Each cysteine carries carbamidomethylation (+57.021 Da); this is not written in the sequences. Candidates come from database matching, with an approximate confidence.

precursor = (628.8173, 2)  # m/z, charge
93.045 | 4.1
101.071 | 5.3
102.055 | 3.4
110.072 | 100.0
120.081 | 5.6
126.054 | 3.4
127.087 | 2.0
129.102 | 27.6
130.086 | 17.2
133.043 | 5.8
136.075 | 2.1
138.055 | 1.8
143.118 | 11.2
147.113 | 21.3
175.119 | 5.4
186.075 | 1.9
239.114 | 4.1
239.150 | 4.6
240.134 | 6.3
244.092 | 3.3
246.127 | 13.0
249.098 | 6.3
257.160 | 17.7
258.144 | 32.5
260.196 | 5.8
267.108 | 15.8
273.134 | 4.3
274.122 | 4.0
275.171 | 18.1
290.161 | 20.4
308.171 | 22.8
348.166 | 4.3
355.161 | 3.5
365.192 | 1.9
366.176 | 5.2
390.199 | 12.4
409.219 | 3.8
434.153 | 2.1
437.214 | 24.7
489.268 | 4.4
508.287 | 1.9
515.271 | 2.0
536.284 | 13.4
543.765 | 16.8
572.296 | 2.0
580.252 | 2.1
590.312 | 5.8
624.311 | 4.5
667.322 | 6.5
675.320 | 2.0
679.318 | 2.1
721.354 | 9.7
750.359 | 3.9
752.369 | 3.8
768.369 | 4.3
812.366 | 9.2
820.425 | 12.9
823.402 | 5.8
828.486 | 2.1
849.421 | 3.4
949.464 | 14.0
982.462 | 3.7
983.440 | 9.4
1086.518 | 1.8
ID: GIHEVMTVDQK, probability 0.99
Modifications: none
Elemental formula: C53H89N15O18S
Calculated mass: 1255.6231 Da
Share of listed intensity explained: 80%
Cleavages seen: 9 of 10
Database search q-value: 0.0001
Residues whose order the peaks leave open: G1-I2
Identified fragments: 101.071 (immonium Q) | 102.055 (immonium E) | 110.072 (immonium H) | 129.102 (y1-H2O) | 130.086 (y1-NH3) | 143.118 (a2) | 147.113 (y1) | 239.114 (internal HE-CO) | 244.092 (internal DQ) | 249.098 (internal HE-H2O) | 257.160 (y2-H2O) | 258.144 (y2-NH3) | 267.108 (internal HE) | 275.171 (y2) | 290.161 (b3-H2O) | 308.171 (b3) | 348.166 (internal HEV-H2O) | 366.176 (internal HEV) | 390.199 (y3) | 409.219 (a4) | 437.214 (b4) | 489.268 (y4) | 508.287 (a5) | 536.284 (b5) | 543.765 (y9^2) | 572.296 (y5-H2O) | 590.312 (y5) | 667.322 (b6) | 721.354 (y6) | 750.359 (b7-H2O) | 768.369 (b7) | 820.425 (y7) | 849.421 (b8-H2O) | 949.464 (y8) | 982.462 (b9) | 1086.518 (y9)

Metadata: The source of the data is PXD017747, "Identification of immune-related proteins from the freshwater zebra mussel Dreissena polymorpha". Sample species: Dreissena polymorpha. Enzyme used for proteolysis: trypsin. Instrument | Q Exactive HF.